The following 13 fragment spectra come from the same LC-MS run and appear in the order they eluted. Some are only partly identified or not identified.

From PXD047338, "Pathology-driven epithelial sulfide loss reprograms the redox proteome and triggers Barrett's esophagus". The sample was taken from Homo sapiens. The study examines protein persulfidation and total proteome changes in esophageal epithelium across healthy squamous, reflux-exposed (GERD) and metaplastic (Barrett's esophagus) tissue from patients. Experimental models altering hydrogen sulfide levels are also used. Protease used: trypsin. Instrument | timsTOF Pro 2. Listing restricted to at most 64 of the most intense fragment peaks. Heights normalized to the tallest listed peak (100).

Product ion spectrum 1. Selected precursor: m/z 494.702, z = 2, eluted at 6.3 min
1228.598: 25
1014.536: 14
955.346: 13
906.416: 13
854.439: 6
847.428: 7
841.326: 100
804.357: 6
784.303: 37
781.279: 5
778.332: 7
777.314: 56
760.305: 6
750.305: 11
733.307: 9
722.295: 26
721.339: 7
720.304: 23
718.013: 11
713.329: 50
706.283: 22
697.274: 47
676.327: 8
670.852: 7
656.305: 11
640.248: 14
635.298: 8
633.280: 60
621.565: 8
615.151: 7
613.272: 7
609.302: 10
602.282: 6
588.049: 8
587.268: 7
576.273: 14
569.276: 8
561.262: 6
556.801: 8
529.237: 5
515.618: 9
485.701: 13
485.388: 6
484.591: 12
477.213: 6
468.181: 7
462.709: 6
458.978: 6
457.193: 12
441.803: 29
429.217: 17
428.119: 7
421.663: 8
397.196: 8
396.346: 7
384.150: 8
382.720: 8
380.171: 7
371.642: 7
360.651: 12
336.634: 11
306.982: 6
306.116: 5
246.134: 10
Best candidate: FGSGMNM(+31.99)GR
Confidence: 60%
Alternatives: FGSGM(+31.99)NMGR (confidence 30%)
The peaks do not settle the modification site.
Precursor neutral mass: 987.389 Da
Peak assignments for the first candidate: 384.15 [y7-NH3++], 485.70 [prec-H2O++], 640.25 [y5+], 697.27 [y6+], 784.30 [y7+], 841.33 [y8+]

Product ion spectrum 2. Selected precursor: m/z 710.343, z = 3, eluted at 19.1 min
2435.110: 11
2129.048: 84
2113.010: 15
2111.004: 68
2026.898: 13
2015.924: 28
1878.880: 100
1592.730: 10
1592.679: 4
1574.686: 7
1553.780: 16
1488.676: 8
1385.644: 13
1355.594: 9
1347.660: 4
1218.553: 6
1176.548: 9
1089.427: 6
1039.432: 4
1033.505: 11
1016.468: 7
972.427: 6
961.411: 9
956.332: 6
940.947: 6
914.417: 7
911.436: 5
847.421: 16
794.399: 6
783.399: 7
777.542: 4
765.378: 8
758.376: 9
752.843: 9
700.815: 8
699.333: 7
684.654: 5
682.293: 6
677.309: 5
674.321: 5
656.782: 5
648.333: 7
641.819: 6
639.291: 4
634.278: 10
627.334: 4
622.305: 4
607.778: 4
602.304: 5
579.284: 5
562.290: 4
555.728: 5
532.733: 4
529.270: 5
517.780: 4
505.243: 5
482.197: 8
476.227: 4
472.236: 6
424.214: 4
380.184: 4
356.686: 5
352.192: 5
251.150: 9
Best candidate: LHTSVSSAQGQDAAQSEEKR
Confidence: 99%
Alternatives: nothing close
Bond coverage: 10 of 19; Precursor neutral mass: 2128.007 Da; Peptide ends: one end was not made by the enzyme
Peak assignments: 251.15 [b2+], 352.19 [b3+], 356.69 [b7++], 380.18 [y6-NH3++], 424.21 [y7++], 476.23 [b10-NH3++], 648.33 [y5+], 700.82 [y13-NH3++], 752.84 [y14++], 758.38 [y6-H2O+], 765.38 [b8-H2O+], 783.40 [b8+], 847.42 [y7+], 1016.47 [y9-NH3+], 1033.51 [y9+], 1218.55 [y11+], 1574.69 [y15-NH3+], 1878.88 [y18+], 2015.92 [y19+]

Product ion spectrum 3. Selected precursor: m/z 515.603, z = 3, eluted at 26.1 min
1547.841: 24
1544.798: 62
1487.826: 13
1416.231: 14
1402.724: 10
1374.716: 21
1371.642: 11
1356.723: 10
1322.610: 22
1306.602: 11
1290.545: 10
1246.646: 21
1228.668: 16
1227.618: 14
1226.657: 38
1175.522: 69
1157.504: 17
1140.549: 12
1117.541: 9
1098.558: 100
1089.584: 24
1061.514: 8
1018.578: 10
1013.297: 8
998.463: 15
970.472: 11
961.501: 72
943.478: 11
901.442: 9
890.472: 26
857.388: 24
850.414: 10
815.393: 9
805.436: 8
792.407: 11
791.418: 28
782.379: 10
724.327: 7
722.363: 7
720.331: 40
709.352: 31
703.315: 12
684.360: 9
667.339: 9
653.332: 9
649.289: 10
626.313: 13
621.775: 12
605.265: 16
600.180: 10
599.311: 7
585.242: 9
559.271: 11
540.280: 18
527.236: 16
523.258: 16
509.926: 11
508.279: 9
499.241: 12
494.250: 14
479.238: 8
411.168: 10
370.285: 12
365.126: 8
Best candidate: no peptide assigned
Precursor neutral mass: 1543.787 Da

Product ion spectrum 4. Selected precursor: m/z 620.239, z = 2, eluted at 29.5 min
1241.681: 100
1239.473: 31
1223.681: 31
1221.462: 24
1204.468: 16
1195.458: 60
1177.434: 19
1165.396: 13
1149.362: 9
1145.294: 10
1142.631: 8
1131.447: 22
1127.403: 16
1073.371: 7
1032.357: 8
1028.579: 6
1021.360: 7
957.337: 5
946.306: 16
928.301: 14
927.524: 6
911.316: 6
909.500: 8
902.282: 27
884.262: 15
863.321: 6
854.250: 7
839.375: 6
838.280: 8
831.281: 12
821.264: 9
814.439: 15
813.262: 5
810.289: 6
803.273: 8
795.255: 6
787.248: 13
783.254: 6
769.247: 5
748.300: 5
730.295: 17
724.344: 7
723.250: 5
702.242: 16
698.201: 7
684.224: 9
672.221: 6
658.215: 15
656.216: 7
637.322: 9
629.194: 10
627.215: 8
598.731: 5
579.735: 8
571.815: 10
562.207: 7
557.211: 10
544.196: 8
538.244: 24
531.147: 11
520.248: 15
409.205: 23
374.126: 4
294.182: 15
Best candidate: TM(+15.99)QDSVEDFK + an aluminium ion in place of three protons (+23.958 Da) (site open)
Confidence: 90%
Alternatives: nothing close
Precursor neutral mass: 1238.463 Da
Peak assignments: 294.18 [y2+], 409.21 [y3+], 520.25 [y4-H2O+], 538.24 [y4+], 637.32 [y5+], 684.22 [b6-H2O+], 702.24 [b6+], 724.34 [y6+], 813.26 [b7-H2O+], 831.28 [b7+], 863.32 [y7+], 928.30 [b8-H2O+], 946.31 [b8+], 1239.47 [prec+]

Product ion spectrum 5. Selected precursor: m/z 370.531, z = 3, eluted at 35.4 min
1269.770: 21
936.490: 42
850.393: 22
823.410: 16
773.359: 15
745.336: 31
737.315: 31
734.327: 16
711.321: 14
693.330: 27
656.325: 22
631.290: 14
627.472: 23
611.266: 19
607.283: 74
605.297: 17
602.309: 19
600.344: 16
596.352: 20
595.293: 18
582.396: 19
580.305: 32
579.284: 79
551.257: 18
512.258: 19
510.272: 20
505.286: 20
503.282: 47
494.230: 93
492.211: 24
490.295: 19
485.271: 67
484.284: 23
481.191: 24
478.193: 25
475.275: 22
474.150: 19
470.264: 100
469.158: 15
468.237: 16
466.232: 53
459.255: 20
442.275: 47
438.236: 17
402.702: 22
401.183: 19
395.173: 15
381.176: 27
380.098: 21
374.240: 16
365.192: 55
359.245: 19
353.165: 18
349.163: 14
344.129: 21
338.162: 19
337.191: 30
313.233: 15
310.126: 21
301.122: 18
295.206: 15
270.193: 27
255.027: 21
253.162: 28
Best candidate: LRAEIENIK plus an aluminium ion in place of three protons (+23.958 Da), site not determined
Confidence: 90%
Alternatives: nothing close
Precursor neutral mass: 1108.571 Da
Peak assignments: 270.19 [b2+], 313.23 [a3+], 374.24 [y3+], 466.23 [a4+], 485.27 [y4-H2O+], 494.23 [b4+], 503.28 [y4+], 850.39 [b7+]

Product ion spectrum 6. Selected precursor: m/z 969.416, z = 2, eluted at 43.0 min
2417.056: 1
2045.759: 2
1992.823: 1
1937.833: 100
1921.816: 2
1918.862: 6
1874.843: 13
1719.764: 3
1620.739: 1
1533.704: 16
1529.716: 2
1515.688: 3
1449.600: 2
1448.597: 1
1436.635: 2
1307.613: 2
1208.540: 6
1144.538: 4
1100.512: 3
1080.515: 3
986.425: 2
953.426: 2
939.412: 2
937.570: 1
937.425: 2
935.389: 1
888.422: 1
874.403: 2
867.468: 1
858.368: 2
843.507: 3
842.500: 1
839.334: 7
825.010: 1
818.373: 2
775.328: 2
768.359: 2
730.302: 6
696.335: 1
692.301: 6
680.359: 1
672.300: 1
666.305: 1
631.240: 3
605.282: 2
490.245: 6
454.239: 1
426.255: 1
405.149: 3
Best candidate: AM(+15.99)ADPEVQQIM(+31.99)SDPAMR
Confidence: 55%
Alternatives: AM(+15.99)ADPEVQQIMSDPAM(+31.99)R (confidence 35%)
The peaks do not settle the modification site.
Precursor neutral mass: 1936.817 Da
Peak assignments for the first candidate: 405.15 [b4+], 631.24 [b6+], 666.31 [b7-CH4SO+], 730.30 [b7+], 839.33 [y7+], 858.37 [b8+], 935.39 [y8-NH3+], 937.43 [prec-CH4SO++], 986.43 [b9+], 1208.54 [y10+], 1307.61 [y11+], 1436.64 [y12+], 1515.69 [y13-H2O+], 1533.70 [y13+], 1719.76 [y15+], 1937.83 [prec+]

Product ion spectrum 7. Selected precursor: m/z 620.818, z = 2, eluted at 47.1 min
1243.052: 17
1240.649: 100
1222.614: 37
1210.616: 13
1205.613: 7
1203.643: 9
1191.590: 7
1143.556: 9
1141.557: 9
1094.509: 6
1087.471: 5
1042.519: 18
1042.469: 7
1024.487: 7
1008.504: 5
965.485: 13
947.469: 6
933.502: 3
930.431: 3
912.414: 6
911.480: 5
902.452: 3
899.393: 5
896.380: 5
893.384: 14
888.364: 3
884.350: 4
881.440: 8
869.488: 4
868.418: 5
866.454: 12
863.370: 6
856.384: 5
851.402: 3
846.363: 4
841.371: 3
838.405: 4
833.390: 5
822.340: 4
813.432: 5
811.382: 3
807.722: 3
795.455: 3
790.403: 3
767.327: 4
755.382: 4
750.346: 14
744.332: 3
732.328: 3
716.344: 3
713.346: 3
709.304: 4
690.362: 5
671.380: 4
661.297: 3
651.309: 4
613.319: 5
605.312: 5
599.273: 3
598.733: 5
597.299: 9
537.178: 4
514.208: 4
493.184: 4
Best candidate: unassigned
Precursor neutral mass: 1239.621 Da

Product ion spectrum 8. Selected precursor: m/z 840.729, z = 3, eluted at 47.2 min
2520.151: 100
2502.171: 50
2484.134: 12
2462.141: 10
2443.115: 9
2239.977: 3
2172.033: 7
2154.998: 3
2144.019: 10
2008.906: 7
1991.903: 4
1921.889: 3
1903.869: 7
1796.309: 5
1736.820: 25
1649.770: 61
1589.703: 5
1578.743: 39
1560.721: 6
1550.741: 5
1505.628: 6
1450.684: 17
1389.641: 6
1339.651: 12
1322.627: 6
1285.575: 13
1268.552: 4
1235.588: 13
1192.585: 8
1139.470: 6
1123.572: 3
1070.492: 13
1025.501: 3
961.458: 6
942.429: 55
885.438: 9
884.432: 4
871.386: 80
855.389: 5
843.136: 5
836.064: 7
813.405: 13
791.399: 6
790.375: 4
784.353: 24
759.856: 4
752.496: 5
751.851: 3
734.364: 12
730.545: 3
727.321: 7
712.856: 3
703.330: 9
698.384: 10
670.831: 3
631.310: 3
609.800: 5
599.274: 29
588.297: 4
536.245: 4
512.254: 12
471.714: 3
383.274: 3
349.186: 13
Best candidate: unknown
Precursor neutral mass: 2519.165 Da

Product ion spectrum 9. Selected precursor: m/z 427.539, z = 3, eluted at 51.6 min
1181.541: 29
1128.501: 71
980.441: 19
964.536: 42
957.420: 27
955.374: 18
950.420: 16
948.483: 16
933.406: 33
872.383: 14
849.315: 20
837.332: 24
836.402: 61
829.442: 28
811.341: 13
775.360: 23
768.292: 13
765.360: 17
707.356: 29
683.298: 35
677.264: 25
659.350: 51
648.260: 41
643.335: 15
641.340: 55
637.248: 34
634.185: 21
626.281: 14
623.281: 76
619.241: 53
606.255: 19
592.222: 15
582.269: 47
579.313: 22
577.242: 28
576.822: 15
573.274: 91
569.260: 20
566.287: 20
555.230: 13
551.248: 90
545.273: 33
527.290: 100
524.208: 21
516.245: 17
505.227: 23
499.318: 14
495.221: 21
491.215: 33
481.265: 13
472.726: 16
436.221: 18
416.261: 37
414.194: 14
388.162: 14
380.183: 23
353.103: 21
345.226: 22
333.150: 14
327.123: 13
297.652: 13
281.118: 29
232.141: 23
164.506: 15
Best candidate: VNVDAVGGEALGR and an aluminium ion in place of three protons (+23.958 Da), position not fixed by the fragments
Confidence: 90%
Alternatives: nothing close
Precursor neutral mass: 1279.595 Da
Peak assignments: 232.14 [y2+], 333.15 [y7-H2O++], 345.23 [y3+], 416.26 [y4+], 551.25 [y5-H2O+], 569.26 [y5+], 582.27 [y12-H2O++], 626.28 [y6+], 683.30 [y7+], 950.42 [y10-H2O+], 1181.54 [y12+]

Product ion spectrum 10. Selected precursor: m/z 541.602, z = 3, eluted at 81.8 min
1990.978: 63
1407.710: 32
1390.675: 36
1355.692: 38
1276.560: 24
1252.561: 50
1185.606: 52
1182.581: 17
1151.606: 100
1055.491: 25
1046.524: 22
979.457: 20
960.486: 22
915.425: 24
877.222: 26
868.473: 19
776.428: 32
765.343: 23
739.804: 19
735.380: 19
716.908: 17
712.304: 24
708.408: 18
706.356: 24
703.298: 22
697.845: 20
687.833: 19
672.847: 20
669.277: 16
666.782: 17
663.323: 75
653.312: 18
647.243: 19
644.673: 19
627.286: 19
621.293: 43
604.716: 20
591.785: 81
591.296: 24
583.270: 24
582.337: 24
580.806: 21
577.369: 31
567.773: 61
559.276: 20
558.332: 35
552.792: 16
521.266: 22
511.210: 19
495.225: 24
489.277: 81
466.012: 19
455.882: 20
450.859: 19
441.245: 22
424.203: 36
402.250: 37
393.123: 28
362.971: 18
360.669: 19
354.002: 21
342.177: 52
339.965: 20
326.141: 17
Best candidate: GGVQVPAVDISSSLGGR with an aluminium ion in place of three protons (+23.958 Da); the site is not settled
Confidence: 40%
Alternatives: nothing close
Precursor neutral mass: 1621.784 Da
Peak assignments: 342.18 [b4+], 402.25 [y4+], 441.25 [b5+], 489.28 [y5+], 521.27 [b6-NH3+], 559.28 [y6-NH3+], 583.27 [y12-NH3++], 591.79 [y12++], 708.41 [b8+], 776.43 [y8+], 915.43 [y9+], 960.49 [b10+], 1182.58 [y12+]

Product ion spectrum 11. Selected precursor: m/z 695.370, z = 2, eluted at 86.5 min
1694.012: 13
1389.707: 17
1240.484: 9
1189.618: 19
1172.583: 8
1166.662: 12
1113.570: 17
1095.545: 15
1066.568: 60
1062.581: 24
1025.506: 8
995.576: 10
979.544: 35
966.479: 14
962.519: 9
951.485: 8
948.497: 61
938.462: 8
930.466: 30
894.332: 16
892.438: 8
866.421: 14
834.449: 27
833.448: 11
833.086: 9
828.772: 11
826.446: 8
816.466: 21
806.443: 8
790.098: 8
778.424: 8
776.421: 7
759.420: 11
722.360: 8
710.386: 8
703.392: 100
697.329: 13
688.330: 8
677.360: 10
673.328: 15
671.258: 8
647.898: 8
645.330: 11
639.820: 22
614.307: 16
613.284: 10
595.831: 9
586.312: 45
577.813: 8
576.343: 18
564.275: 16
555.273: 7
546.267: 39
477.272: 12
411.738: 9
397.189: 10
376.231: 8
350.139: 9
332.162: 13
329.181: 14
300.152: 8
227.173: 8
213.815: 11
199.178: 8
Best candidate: SIQLDGLVW(+15.99)GASK
Confidence: 50%
Alternatives: nothing close
Precursor neutral mass: 1388.725 Da
Peak assignments: 329.18 [b3+], 546.27 [y5-H2O+], 564.28 [y5+], 586.31 [y11-H2O++], 614.31 [b6+], 645.33 [y6-H2O+], 776.42 [y7+], 833.45 [y8+], 930.47 [y9-H2O+], 1172.58 [y11-NH3+], 1189.62 [y11+]

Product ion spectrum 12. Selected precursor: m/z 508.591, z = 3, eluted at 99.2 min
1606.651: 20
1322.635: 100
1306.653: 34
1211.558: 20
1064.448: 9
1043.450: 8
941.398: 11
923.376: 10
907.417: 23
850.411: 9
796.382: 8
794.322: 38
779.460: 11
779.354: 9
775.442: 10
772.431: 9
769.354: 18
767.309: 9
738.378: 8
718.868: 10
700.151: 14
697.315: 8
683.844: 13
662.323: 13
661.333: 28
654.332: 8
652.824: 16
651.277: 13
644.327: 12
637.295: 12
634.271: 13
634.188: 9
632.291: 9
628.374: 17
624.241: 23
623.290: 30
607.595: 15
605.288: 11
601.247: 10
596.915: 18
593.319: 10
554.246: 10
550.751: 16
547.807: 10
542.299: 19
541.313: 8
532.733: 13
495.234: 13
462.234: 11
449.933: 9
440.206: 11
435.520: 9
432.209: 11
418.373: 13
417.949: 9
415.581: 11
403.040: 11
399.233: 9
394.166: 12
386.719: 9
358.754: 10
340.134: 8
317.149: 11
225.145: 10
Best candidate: SLLGEVEQNLQAAK and an aluminium ion in place of three protons (+23.958 Da), position not fixed by the fragments
Confidence: 40%
Alternatives: nothing close
Precursor neutral mass: 1522.751 Da
Peak assignments: 386.72 [y7++], 399.23 [y4-H2O+], 605.29 [b6-H2O+], 623.29 [b6+], 662.32 [y12++], 718.87 [y13++], 772.43 [y7+]

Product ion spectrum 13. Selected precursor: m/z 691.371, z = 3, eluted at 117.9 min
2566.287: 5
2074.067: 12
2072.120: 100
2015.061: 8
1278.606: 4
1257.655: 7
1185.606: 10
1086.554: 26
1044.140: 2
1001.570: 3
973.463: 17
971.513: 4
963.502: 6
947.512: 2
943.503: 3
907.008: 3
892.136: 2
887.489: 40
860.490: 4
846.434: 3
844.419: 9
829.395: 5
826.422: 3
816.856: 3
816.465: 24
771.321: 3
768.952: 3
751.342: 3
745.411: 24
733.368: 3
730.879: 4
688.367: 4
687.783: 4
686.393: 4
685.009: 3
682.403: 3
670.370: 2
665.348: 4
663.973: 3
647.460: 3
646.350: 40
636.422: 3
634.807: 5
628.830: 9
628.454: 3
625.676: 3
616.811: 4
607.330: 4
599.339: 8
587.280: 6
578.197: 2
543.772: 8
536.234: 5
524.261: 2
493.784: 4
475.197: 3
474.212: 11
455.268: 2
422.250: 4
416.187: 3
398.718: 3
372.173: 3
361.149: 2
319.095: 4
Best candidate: ESQFLKE(-18.01)ELVAAVEDVRK
Confidence: 55%
Alternatives: ESQFLKEE(-18.01)LVAAVEDVRK (confidence 15%); ES(-18.01)QFLKEELVAAVEDVRK (confidence 10%); E(-18.01)SQFLKEELVAAVEDVRK (confidence 5%)
The peaks do not settle the modification site.
Precursor neutral mass: 2071.091 Da
Peak assignments for the first candidate: 493.78 [y9++], 543.77 [b9++], 587.28 [b5-H2O+], 628.83 [b11++], 646.35 [y5+], 670.37 [y12++], 745.41 [y6+], 816.47 [y7+], 826.42 [b7-H2O+], 844.42 [b7+], 887.49 [y8+], 963.50 [b17++], 973.46 [b8+], 1086.55 [b9+], 1185.61 [b10+]